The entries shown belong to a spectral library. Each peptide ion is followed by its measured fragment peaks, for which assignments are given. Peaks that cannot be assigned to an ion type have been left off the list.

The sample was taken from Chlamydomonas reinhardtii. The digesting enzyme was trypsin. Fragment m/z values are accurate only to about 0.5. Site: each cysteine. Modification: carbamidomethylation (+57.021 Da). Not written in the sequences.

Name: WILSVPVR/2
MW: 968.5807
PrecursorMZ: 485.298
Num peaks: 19
272.1 42 a2
300.2 42 b2
371.3 14 y3
372.2 3 y3 iso1
413.3 12 b3
414.2 2 b3 iso1
470.4 8 y4
471.3 2 y4 iso1
476.1 10 precursor-H2O 2+
500.2 3 b4
557.4 24 y5
558.4 7 y5 iso1
581.4 5 b5-H2O
599.4 5 b5
600.4 2 b5 iso1
670.5 100 y6
671.4 37 y6 iso1
783.5 2 y7
784.5 1 y7 iso1
Match confidence: 98%

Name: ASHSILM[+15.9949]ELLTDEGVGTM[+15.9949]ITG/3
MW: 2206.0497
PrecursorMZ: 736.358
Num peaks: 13
499.9 8 b9 2+
520.3 10 y5-H2O
556.6 12 b10 2+
595.3 8 y6
607.1 12 b11 2+
664.5 8 b12 2+
676.4 11 y7-H2O
694.5 9 y7
807.2 40 b15 2+
835.7 14 b16 2+
950.6 8 b18-H2O 2+
959.8 25 b18 2+
1016.4 100 b19 2+
Match confidence: 98%

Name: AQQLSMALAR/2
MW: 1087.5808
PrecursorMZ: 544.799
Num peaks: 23
200.1 30 b2
246.1 17 y2
328.2 18 b3
359.3 17 y3
430.4 28 y4
441.3 33 b4
445.4 31 y8 2+
528.3 28 b5
529.2 11 b5 iso1
535.6 100 precursor-H2O 2+
561.3 46 y5
562.3 15 y5 iso1
641.4 11 b6-H2O
648.3 73 y6
649.3 18 y6 iso1
659.4 25 b6
730.5 24 b7
761.5 47 y7
762.5 14 y7 iso1
843.5 18 b8
889.5 96 y8
890.6 44 y8 iso1
914.4 12 b9
Match confidence: 99%

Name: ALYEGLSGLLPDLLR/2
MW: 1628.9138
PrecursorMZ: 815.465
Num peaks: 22
613.4 100 y5
614.4 19 y5 iso1
647.4 10 b6
723.6 17 y13 2+
726.5 37 y6
727.5 11 y6 iso1
734.4 16 b7
773.5 8 b8-H2O
791.4 12 b8
792.5 8 b8 iso1
839.6 13 y7
886.6 11 b9-H2O
896.7 35 y8
897.8 11 y8 iso1
904.6 27 b9
905.7 10 b9 iso1
983.7 25 y9
984.7 10 y9 iso1
999.6 15 b10-H2O
1017.6 54 b10
1018.6 22 b10 iso1
1153.8 9 y11
Match confidence: 99%

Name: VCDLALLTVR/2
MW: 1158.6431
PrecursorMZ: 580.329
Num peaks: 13
260.1 24 b2
274.2 54 y2
375.2 73 y3 or b3
460.2 19 a4
488.4 78 y4 or b4
601.5 56 y5
602.4 14 y5 iso1
672.5 75 y6
673.5 30 y6 iso1
785.5 47 y7
786.5 20 y7 iso1
900.6 100 y8
901.6 41 y8 iso1
Match confidence: 99%

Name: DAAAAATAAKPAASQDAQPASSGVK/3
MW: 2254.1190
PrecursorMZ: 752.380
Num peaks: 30
400.1 9 b5
471.2 10 b6
572.3 13 b7
625.3 21 b8-H2O
643.3 23 b8
644.3 9 b8 iso1
645.4 100 y7
646.4 29 y7 iso1
697.4 15 b16-H2O 2+ or b9-NH3
706.5 33 b16 2+
707.5 48 y15 2+
714.4 29 b9
715.3 11 b9 iso1
741.9 21 b17 2+
771.6 32 y16 2+
773.4 22 y8
797.1 14 b18-H2O 2+
806.1 42 b18 2+
807.1 72 y17 2+
842.6 51 y18 2+
844.5 22 y9
893.2 57 y19 2+
928.7 41 y20 2+
933.8 8 b21 2+
959.5 24 y10
960.5 9 y10 iso1
964.3 30 y21 2+
999.8 8 y22 2+
1055.2 22 b24 2+
1081.6 13 b13
Match confidence: 99%